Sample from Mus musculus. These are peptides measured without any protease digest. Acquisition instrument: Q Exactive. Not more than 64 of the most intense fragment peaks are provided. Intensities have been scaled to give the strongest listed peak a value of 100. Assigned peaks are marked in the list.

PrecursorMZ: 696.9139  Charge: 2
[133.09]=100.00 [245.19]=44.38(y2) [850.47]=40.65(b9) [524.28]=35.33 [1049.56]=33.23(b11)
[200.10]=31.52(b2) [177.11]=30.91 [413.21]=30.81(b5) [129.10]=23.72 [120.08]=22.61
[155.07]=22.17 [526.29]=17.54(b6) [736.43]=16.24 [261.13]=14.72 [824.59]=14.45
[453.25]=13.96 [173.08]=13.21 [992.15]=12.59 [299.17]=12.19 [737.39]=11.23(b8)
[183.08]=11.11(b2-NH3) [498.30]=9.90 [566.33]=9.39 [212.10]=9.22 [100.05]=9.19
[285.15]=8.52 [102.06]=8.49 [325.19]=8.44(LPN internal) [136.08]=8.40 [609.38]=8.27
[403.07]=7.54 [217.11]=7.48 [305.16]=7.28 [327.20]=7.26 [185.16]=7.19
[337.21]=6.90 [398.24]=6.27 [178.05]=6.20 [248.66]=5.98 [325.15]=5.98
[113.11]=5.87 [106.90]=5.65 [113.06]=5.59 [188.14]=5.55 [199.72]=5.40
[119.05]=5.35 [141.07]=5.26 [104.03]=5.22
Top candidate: AQGGVLPNIQAVLL [99%]
Theoretical neutral mass: 1391.8136 Da | Mass error: -0.3 ppm | Explained intensity: 31% | Measured neutral mass: 1391.813 Da | Order not fixed by the main ion series: A1-Q2, G3-V5, P7-N8, Q10-A11